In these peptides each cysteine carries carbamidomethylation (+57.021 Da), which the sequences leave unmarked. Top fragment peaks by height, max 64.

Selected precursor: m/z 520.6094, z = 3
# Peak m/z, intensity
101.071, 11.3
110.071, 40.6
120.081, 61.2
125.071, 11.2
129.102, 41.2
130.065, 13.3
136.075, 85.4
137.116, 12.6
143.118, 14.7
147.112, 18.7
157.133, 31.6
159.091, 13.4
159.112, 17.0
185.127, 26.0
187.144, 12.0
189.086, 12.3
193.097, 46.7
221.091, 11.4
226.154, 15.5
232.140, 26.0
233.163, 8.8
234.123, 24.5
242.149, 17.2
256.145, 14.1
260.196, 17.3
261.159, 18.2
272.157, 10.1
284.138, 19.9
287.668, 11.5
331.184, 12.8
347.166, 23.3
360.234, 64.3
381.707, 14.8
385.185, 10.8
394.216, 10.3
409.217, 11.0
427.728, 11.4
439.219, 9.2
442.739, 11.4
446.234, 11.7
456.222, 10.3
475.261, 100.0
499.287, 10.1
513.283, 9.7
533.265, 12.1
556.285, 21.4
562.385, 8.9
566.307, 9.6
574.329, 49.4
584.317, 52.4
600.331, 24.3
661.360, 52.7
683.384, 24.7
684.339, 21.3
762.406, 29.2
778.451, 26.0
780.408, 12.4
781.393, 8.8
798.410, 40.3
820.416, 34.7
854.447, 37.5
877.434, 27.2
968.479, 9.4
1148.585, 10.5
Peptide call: KPWTAVDTSVDGRK, 99%
Molecular formula: C68H110N20O22 | Backbone bonds with an ion: 11 of 13 | Measured neutral mass: 1558.806 Da | Order taken from the database: K1-P2, G12-R13
Peak identities: y4 at 475.261 | y3 at 360.234 | y6 at 661.360 | b5 at 584.317 | y5 at 574.329 | y1-H2O at 129.102 | b7 at 798.410 | y7 at 762.406 | y8 at 877.434 | b6 at 683.384 | y1 at 147.112 | b2 at 226.154 | y7(2+) at 381.707 | immonium W at 159.091 | y6(2+) at 331.184 | b7-H2O at 780.408 | y5(2+) at 287.668 | int. PWT at 385.185 | y11 at 1148.585 | int. PWTA at 456.222 | int. TAV at 272.157 | b4 at 513.283 | b5-H2O at 566.307 | b9-H2O at 968.479 | y8(2+) at 439.219

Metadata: organism=Homo sapiens. Conditions of this sample: material: cultured cells; method: SILAC triplex (light, medium, heavy), Q Exactive HCD DDA; mixed cell types: embryonic stem cells, embryonic stem cell-derived MSC, bone marrow-derived MSC; extract: cytosolic protein fraction; fraction: 12. The protease here was trypsin. The technique used to fragment the peptides was HCD.